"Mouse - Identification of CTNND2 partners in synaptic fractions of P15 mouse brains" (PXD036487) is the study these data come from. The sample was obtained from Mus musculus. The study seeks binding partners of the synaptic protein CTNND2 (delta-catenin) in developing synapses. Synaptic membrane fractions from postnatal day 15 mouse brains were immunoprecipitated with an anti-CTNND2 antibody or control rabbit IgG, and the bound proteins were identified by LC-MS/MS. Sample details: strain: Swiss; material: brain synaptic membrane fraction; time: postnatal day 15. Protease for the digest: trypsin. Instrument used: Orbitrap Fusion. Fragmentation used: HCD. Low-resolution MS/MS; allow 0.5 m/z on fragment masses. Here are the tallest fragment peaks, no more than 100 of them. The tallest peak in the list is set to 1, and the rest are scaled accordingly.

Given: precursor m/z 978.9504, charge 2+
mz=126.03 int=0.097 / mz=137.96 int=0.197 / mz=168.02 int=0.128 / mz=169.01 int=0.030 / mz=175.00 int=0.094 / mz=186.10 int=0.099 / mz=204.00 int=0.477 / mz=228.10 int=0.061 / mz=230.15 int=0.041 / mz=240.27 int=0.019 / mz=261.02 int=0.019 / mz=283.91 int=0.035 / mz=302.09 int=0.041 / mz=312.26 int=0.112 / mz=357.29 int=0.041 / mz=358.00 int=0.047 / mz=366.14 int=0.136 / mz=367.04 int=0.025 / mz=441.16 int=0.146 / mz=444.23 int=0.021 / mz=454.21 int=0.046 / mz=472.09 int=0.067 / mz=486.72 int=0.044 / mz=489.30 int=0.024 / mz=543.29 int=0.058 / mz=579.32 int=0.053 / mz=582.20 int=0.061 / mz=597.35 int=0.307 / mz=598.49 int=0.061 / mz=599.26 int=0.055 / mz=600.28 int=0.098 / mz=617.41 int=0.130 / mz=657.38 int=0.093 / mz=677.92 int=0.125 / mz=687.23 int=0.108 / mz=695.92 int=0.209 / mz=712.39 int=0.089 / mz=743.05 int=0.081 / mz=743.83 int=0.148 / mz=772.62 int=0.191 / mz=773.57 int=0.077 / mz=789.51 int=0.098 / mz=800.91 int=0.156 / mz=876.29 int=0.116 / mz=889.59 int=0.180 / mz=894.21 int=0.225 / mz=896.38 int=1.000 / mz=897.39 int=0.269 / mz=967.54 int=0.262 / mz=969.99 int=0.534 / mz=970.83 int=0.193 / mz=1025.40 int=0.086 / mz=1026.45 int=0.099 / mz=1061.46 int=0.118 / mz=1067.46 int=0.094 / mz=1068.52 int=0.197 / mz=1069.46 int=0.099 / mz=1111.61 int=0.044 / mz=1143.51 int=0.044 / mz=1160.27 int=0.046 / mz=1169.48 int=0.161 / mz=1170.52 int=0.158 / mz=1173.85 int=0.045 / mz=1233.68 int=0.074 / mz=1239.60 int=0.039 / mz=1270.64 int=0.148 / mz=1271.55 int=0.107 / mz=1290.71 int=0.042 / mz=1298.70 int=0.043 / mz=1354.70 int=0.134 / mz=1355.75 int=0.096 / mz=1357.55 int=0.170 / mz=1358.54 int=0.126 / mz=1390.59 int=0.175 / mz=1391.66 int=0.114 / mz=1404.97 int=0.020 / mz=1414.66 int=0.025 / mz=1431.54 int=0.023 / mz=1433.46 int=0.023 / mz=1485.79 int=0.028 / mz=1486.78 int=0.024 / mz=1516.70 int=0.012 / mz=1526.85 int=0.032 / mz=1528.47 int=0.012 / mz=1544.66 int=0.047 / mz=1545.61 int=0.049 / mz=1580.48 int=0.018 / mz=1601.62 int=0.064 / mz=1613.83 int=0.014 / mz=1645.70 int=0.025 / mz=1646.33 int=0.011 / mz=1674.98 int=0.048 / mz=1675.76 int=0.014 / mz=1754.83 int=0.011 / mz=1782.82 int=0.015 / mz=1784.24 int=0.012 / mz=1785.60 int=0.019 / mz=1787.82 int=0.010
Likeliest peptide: GLGEDQSTTTAPSN[+0.9840]GVEHR 0.98
Mods: deamidation on N14
Monoisotopic mass: 1955.8821 Da
Precursor mass error: +2.1 ppm
Bonds covered: 15 of 18
From protein: Myotubularin-related protein 13 (Sbf2, E9PXF8)
Location: 1733-1751
Measured neutral mass: 1955.886 Da
Residues whose order the peaks leave open: G1-L2, P12-S13, G15-V16
Fragment ions:
mz,ion
175.00,y1
228.10,b3
312.26,y2
357.29,b4
441.16,y3
444.23,a5
454.21,b5-H2O
472.09,b5
579.32,y5-H2O
582.20,b6-H2O
597.35,y5
598.49,y5 M+1
600.28,b6
687.23,b7
712.39,y6
743.83,y14++
800.91,y15++
889.59,b9
894.21,y17++
896.38,y8
897.39,y8 M+1
967.54,y9
969.99,p-H2O++
1061.46,b11
1068.52,y10
1069.46,y10 M+1
1169.48,y11
1270.64,y12
1271.55,y12 M+1
1357.55,y13
1358.54,y13 M+1
1485.79,y14
1486.78,y14 M+1
1516.70,b16
1645.70,b17
1782.82,b18